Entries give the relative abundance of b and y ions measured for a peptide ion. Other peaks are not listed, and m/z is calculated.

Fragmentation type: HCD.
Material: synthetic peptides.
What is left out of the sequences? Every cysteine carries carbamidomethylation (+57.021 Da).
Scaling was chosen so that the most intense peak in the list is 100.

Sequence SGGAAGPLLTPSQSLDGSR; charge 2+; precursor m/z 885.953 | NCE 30
    145.0608 [1.9%] <b2>
    175.1190 [6.1%] <y1>
    202.0822 [9.7%] <b3>
    273.1194 [12.3%] <b4>
    319.1725 [29.9%] <y3>
    344.1565 [6.8%] <b5>
    401.1779 [6.8%] <b6>
    434.1994 [2.8%] <y4>
    473.7331 [2.9%] <y9^2>
    498.2307 [2.8%] <b7>
    524.2569 [2.4%] <y10^2>
    547.2834 [3.5%] <y5>
    611.3148 [9.6%] <b8>
    634.3155 [5.3%] <y6>
    685.8674 [11.0%] <y13^2>
    714.3781 [2.5%] <y14^2>
    724.3988 [6.7%] <b9>
    762.3741 [2.7%] <y7>
    825.4465 [6.4%] <b10>
    849.4061 [3.7%] <y8>
    946.4589 [100.0%] <y9>
    1047.5065 [69.8%] <y10>
    1160.5906 [28.9%] <y11>
    1273.6747 [4.4%] <y12>
    1370.7274 [24.0%] <y13>
    1427.7489 [16.7%] <y14>
    1498.7860 [2.7%] <y15>

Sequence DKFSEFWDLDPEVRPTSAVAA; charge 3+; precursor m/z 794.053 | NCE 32
    161.0921 [100.0%] <y2>
    244.1292 [13.6%] <b2>
    260.1605 [3.4%] <y3>
    391.1976 [15.7%] <b3>
    470.7136 [1.2%] <b7^2>
    478.2296 [8.0%] <b4>
    528.2271 [2.4%] <b8^2>
    549.3011 [1.2%] <y11^2>
    607.2722 [14.8%] <b5>
    642.2826 [1.6%] <b10^2>
    754.3406 [18.3%] <b6>
    755.3303 [6.6%] <b12^2>
    772.4312 [10.2%] <y8>
    871.4996 [4.1%] <y9>
    882.9150 [3.0%] <b14^2>
    940.4199 [12.3%] <b7>
    1000.5422 [1.7%] <y10>
    1025.4812 [6.9%] <b17^2>
    1055.4469 [16.2%] <b8>
    1060.9999 [30.4%] <b18^2>
    1097.5950 [17.2%] <y11>
    1110.5341 [14.9%] <b19^2>
    1168.5310 [5.7%] <b9>
    1212.6219 [2.2%] <y12>
    1283.5579 [18.0%] <b10>

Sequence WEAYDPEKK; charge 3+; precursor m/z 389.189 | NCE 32
    147.1128 [30.2%] <y1>
    251.1552 [86.8%] <y4^2>
    275.2078 [48.5%] <y2>
    308.6687 [2.8%] <y5^2>
    316.1292 [18.7%] <b2>
    387.1663 [12.3%] <b3>
    390.2003 [5.2%] <y6^2>
    404.2504 [21.4%] <y3>
    425.7189 [4.2%] <y7^2>
    501.3031 [100.0%] <y4>
    550.2296 [1.1%] <b4>
    616.3301 [17.5%] <y5>
    779.3934 [8.4%] <y6>
    850.4305 [2.4%] <y7>

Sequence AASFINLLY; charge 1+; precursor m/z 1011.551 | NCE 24
    230.1135 [0.7%] <b3>
    295.1652 [2.3%] <y2>
    377.1819 [7.3%] <b4>
    408.2493 [0.4%] <y3>
    490.2660 [16.7%] <b5>
    522.2922 [9.1%] <y4>
    604.3090 [23.7%] <b6>
    635.3763 [4.0%] <y5>
    717.3930 [100.0%] <b7>
    782.4447 [1.9%] <y6>
    830.4771 [84.6%] <b8>
    869.4767 [2.5%] <y7>

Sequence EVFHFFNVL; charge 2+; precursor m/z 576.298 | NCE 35
    132.1019 [56.1%] <y1>
    229.1183 [5.8%] <b2>
    231.1703 [17.0%] <y2>
    376.1867 [1.5%] <b3>
    461.2163 [2.9%] <b7^2>
    513.2456 [44.6%] <b4>
    660.3140 [48.4%] <b5>
    807.3824 [43.2%] <b6>
    921.4254 [100.0%] <b7>
    1020.4938 [15.7%] <b8>

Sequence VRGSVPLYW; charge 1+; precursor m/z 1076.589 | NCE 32
    205.0972 [9.8%] <y1>
    256.1768 [15.5%] <b2>
    368.1605 [56.1%] <y2>
    400.2303 [9.1%] <b4>
    499.2987 [32.7%] <b5>
    578.2973 [100.0%] <y4>
    709.4355 [13.7%] <b7>
    872.4988 [46.1%] <b8>

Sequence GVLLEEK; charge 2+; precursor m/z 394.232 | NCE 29
    147.1128 [10.5%] <y1>
    157.0972 [31.2%] <b2>
    270.1812 [8.1%] <b3>
    276.1554 [31.5%] <y2>
    316.1867 [7.6%] <y5^2>
    365.7209 [0.6%] <y6^2>
    405.1980 [26.1%] <y3>
    518.2820 [57.6%] <y4>
    631.3661 [100.0%] <y5>

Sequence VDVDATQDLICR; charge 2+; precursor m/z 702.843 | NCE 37
    175.1190 [25.2%] <y1>
    215.1026 [100.0%] <b2>
    314.1711 [6.2%] <b3>
    335.1496 [35.1%] <y2>
    429.1980 [9.1%] <b4>
    448.2337 [23.7%] <y3>
    453.2291 [1.8%] <y7^2>
    500.2351 [2.1%] <b5>
    561.3177 [70.5%] <y4>
    601.2828 [0.9%] <b6>
    676.3447 [41.0%] <y5>
    804.4033 [39.6%] <y6>
    905.4509 [62.0%] <y7>
    976.4880 [56.6%] <y8>
    1091.5150 [62.1%] <y9>
    1190.5834 [14.4%] <y10>
    1305.6104 [9.6%] <y11>

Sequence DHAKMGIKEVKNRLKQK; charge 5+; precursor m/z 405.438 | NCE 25
    147.1128 [12.3%] <y1>
    226.6162 [3.8%] <b4^2>
    253.0931 [36.4%] <b2>
    275.1714 [3.4%] <y2>
    292.1365 [6.3%] <b5^2>
    324.1302 [14.7%] <b3>
    337.5078 [3.4%] <b9^3>
    338.5575 [100.0%] <y8^3>
    393.7509 [40.9%] <y6^2>
    413.2289 [5.7%] <b11^3>
    424.2700 [10.9%] <y10^3>
    441.2367 [9.1%] <b8^2>
    452.2252 [12.9%] <b4>
    457.7983 [24.9%] <y7^2>
    480.9718 [58.0%] <y12^3>
    505.7580 [46.8%] <b9^2>
    507.3326 [7.8%] <y8^2>
    524.6520 [36.1%] <y13^3>
    571.8538 [8.7%] <y9^2>
    583.6699 [5.3%] <b15^3>

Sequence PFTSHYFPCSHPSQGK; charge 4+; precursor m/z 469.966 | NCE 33
    147.1128 [21.9%] <y1>
    204.1343 [17.2%] <y2>
    245.1284 [17.5%] <b2>
    258.6425 [19.6%] <y5^2>
    285.6372 [29.7%] <b5^2>
    327.1719 [6.9%] <y6^2>
    332.1928 [6.3%] <y3>
    346.1761 [6.7%] <b3>
    367.1689 [28.8%] <b6^2>
    419.2249 [19.7%] <y4>
    450.7032 [12.3%] <y8^2>
    482.2191 [12.6%] <y12^3>
    499.2296 [100.0%] <y9^2>
    511.2297 [11.6%] <y13^3>
    516.2776 [99.7%] <y5>
    544.9123 [18.2%] <y14^3>
    570.2671 [36.4%] <b5>
    572.7639 [27.9%] <y10^2>
    593.9351 [33.4%] <y15^3>
    653.3365 [11.5%] <y6>
    654.2955 [7.9%] <y11^2>
    733.3304 [12.1%] <b6>
    740.3686 [16.3%] <y7>
    880.3988 [7.0%] <b7>
    900.3992 [8.6%] <y8>
    997.4520 [18.3%] <y9>